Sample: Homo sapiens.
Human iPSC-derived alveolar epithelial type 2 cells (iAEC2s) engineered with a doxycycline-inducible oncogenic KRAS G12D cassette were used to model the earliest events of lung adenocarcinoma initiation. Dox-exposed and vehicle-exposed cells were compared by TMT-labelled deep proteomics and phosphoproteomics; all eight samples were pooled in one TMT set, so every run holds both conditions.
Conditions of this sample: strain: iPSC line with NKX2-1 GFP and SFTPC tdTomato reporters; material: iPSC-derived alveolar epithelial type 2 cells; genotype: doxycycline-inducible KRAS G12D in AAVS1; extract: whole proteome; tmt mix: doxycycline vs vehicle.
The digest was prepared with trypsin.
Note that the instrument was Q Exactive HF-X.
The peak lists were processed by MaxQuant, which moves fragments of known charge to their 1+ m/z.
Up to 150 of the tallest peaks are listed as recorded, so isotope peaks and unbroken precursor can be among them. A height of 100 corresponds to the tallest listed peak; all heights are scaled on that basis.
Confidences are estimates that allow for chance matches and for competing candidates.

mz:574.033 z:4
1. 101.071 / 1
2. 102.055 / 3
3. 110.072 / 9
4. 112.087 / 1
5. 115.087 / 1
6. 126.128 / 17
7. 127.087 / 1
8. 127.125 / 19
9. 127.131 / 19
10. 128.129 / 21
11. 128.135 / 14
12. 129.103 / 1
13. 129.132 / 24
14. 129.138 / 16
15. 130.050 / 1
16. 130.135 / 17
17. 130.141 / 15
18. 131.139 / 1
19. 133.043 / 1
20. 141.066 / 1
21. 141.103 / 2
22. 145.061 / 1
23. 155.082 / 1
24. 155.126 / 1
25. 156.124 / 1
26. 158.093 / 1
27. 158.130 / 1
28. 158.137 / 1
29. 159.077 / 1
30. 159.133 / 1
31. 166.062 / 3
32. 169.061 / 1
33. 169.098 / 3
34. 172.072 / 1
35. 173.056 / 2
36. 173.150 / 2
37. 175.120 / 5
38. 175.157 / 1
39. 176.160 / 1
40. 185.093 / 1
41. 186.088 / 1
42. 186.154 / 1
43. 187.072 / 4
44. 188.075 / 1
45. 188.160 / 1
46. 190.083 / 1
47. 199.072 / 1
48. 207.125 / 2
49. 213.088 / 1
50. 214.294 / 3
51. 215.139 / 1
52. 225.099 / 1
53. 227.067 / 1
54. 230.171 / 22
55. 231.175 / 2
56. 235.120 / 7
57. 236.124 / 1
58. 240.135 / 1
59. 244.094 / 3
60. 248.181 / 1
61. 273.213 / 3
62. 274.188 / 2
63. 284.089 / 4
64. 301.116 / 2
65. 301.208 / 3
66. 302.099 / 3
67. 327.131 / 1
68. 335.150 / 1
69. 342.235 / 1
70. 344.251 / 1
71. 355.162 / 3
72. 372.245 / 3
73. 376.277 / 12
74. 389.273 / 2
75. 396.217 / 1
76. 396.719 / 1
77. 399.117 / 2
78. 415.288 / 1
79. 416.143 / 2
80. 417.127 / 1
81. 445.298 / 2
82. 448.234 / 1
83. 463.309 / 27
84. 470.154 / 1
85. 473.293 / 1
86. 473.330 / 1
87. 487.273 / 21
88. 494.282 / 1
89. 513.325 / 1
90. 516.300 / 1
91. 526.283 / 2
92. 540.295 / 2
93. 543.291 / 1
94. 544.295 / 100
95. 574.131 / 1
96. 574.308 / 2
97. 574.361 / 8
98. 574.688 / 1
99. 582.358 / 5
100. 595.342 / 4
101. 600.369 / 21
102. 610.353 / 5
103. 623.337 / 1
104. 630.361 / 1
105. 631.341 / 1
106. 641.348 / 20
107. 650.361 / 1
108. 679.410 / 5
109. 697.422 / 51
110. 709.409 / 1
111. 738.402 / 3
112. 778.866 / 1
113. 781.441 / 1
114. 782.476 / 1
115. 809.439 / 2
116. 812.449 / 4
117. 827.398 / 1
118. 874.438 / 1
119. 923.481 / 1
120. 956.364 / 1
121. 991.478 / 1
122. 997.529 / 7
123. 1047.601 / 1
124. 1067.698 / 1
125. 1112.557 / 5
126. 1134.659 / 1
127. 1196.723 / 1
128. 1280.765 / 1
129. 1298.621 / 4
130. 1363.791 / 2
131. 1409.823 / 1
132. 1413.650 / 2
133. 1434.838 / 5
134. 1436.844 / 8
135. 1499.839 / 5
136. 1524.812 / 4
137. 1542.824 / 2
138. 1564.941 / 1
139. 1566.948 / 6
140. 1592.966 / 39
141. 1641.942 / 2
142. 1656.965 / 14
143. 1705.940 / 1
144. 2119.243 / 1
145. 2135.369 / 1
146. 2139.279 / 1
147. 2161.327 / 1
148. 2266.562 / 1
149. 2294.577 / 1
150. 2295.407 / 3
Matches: {"[TMT6plex]-AADGPPAADGEDGQDPHSK[TMT6plex]": "firm, 99%"}
Modifications: a TMT 6/10/11-plex tag on the N-terminus and a TMT 6/10/11-plex tag on K19
Formula: C90[13C]8H151N25[15N]2O36
Intensity explained: 75%
Backbone bonds with an ion: 16 of 18
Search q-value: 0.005
From protein: Thioredoxin domain-containing protein 5 (TXNDC5, Q8NBS9)
Taxon: Homo sapiens
Specificity: one end was not made by the enzyme
Explained peaks: 376.277 y1, 463.309 y2, 600.369 y3, 697.422 y4, 812.449 y5, 997.529 y7, 1112.557 y8, 1298.621 y10, 1413.650 y11, 301.208 b1, 372.245 b2, 487.273 b3, 544.295 b4, 641.348 b5, 738.402 b6, 809.439 b7, 445.298 y2-18, 582.358 y3-18, 679.410 y4-18, 923.481 y6-17, 526.283 b4-18, 623.337 b5-18, 273.213 a1, 344.251 a2, 516.300 a4, 781.441 a7, 127.087 int GP-28, 141.103 int PA-28, 145.061 int DG-28, 155.082 int GP, 158.093 int GQ-28, 159.077 int AD-28, 169.098 int PA, 173.056 int DG, 185.093 int DP-28, 186.088 int GQ, 187.072 int AD, 207.125 int PH-28, 213.088 int DP, 225.099 int HS, 235.120 int PH, 240.135 int PAA, 244.094 int QD, 284.089 int DGE-18, 301.116 int DGQ, 302.099 int DGE, 355.162 int PAAD, 416.143 int DGQD, 417.127 int DGED, 101.071 Q immonium, 102.055 E immonium, 110.072 H immonium, 230.171 tag ion, 126.128 tag reporter, 127.125 tag reporter, 127.131 tag reporter, 128.129 tag reporter, 128.135 tag reporter, 129.132 tag reporter, 129.138 tag reporter, 130.135 tag reporter, 130.141 tag reporter, 131.139 tag reporter, 188.075 int AD 13C, 231.175 tag ion 13C, 236.124 int PH 13C